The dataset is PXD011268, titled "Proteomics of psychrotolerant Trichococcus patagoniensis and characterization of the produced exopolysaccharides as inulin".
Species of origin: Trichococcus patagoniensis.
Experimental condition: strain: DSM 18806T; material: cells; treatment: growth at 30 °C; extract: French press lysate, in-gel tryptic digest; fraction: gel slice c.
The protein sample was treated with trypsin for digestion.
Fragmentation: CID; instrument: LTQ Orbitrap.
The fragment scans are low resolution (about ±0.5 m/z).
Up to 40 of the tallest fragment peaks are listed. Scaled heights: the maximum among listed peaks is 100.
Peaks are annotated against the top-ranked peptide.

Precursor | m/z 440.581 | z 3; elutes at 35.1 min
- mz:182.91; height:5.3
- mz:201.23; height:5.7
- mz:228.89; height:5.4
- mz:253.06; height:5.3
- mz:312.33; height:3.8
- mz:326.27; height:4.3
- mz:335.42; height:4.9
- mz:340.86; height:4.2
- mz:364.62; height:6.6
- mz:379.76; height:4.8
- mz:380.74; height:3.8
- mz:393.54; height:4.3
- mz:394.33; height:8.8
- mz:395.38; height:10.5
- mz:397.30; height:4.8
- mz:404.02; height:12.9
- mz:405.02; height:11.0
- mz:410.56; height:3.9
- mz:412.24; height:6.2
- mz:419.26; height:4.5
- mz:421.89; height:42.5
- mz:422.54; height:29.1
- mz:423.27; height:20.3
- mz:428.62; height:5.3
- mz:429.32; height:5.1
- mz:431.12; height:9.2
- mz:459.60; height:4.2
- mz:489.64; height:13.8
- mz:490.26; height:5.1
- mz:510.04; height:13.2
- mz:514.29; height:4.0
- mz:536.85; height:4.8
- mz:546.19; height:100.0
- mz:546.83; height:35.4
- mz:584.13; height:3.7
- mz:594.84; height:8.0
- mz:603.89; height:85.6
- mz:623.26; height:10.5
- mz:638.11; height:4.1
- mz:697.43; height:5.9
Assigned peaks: y3+ +M[+15.9949]TK (395.38); y4+ +D (510.04); y5+ +I (623.26); y5++ (312.33); y8++ +NKL (489.64); y9++ +L (546.19); y10++ +D (603.89); b6+ (697.43); b9++ +IDM[+15.9949] (536.85)
Rank 1: IDLNKLIDM[+15.9949]TK
Probability: 99%
Theoretical neutral mass: 1318.7166 Da
Source protein: Calcineurin-like phosphoesterase domain-containing protein (C8U37_11042, A0A2T5IJX7)
Position in protein: 62-72
Species: Trichococcus patagoniensis
Observed mass: 1318.721 Da